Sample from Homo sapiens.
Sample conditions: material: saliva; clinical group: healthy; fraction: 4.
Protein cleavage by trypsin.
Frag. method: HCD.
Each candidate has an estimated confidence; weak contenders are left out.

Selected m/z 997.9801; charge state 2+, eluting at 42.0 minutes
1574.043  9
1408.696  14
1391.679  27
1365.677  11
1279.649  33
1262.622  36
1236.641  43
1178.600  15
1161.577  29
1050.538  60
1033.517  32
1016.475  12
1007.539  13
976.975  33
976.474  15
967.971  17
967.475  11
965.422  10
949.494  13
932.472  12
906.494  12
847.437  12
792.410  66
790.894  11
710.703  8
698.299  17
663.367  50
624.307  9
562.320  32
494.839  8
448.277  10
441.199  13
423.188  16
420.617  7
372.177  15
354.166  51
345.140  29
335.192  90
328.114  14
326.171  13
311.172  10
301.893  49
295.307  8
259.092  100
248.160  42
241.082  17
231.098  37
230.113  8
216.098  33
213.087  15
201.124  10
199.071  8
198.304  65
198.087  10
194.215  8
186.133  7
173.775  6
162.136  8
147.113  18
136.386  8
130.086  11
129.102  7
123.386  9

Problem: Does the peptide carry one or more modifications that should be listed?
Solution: Yes, the following: citrullination on R10.

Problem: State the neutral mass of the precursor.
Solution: 1993.946 Da; that is (m/z − 1.00728) times 2.

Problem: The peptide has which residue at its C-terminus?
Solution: Lysine, i.e. K.

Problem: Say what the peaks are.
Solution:
147.11  y1
248.16  y2
335.19  y3
448.28  y4
562.32  y5
663.37  y6
792.41  y7
949.49  y8
1050.54  y9
1178.60  y10
1279.65  y11
1408.70  y12
259.09  b2
372.18  b3
129.10  y1-18
130.09  y1-17
932.47  y8-17
1033.52  y9-17
1161.58  y10-17
1262.62  y11-17
241.08  b2-18
354.17  b3-18
441.20  b4-18
698.30  b6-18
231.10  a2
198.09  int SQ-18
201.12  int LS
216.10  int SQ
230.11  int TQ
345.14  int SQE

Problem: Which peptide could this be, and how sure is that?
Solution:
1. EELSQETQTR(cit)ETNLSTK, 0.99

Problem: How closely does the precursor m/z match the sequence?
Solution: Error in ppm: +0.8 (calculated m/z 997.9793).